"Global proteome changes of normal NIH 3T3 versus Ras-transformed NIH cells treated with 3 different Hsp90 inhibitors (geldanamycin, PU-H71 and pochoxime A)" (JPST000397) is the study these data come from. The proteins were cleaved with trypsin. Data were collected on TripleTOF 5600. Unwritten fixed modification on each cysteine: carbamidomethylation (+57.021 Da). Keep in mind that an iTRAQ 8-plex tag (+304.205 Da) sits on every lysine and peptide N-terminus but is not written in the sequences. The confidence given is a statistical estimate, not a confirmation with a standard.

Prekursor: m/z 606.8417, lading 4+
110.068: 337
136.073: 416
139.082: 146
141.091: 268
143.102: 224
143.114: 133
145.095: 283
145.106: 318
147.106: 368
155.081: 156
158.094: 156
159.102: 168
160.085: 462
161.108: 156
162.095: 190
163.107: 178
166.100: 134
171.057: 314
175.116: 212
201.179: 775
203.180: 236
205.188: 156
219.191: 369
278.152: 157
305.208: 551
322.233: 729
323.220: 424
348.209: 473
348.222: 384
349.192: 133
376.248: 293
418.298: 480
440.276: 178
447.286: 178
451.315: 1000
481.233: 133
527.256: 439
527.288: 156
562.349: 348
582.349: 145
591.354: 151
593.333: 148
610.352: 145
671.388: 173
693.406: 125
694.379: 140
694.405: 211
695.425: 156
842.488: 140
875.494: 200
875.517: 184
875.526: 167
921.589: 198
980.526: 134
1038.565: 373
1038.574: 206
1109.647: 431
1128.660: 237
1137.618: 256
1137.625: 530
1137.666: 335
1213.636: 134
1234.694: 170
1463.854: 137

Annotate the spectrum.
y1 +K 451.315
y3 +DQ 694.405
b1 +I 418.298
b4 +WRD 875.494
b5 +Y 1038.565
b6 +V 1137.625
b7 +P 1234.694
y2-NH3 562.349
Y immonium 136.073

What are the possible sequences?
IWRDYVPPTANLDQK (prob. 0.99)

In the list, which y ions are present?
y1 and y3.

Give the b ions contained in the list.
b1, b4, b5, b6 and b7.